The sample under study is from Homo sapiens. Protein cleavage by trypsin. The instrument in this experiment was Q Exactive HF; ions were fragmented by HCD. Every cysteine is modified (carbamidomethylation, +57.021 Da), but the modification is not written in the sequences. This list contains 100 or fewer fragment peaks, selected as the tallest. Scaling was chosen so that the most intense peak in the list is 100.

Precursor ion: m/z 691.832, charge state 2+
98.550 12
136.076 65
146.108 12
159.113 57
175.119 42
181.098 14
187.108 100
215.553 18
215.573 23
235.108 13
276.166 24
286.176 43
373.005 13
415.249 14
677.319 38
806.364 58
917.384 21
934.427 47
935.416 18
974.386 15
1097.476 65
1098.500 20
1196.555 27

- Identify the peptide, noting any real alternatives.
  1. SVVYQETNGETR - high

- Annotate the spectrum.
  b2 = 187.11, immonium Y = 136.08, y9 = 1097.48, y7 = 806.36, a2 = 159.11, y8 = 934.43, b3 = 286.18, y1 = 175.12, y6 = 677.32, y10 = 1196.56, y2 = 276.17

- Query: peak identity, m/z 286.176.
  Ion: b3. m/z: 286.176. Corresponds to the first 3 residues (SVV), charge 1+.